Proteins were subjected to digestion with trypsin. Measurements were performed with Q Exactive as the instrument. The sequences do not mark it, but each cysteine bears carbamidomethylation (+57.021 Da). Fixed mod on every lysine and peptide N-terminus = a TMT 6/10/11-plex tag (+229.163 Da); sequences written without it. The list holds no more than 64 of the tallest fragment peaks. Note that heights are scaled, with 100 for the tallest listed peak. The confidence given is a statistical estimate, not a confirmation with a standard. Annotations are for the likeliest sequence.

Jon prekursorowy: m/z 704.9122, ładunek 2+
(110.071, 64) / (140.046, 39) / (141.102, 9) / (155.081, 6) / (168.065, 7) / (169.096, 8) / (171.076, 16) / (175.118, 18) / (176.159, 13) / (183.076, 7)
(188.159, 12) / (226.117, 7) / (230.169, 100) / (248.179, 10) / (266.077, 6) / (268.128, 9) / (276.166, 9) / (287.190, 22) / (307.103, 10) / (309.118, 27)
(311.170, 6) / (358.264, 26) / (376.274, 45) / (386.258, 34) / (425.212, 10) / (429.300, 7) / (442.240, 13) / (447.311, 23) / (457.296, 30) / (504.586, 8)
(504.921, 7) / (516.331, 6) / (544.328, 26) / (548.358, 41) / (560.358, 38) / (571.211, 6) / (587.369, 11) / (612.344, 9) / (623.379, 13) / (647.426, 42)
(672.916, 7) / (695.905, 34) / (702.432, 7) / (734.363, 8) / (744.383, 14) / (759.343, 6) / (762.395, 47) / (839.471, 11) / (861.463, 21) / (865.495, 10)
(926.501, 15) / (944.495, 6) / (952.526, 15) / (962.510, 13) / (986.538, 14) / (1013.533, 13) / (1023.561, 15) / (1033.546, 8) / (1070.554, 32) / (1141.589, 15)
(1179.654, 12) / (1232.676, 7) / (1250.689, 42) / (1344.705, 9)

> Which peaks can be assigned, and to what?
230.169	tag ion
287.190	b1
358.264	a2
376.274	y1
386.258	b2
429.300	a3
447.311	y2
457.296	b3
516.331	a4
544.328	b4
548.358	y3
647.426	y4
695.905	prec-H2O++
744.383	b5-H2O
762.395	b5
861.463	b6
865.495	y5
944.495	b7-H2O
952.526	y6
962.510	b7
1023.561	y7
1033.546	b8

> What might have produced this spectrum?
- GVASW[+31.9898]VTAK: 90%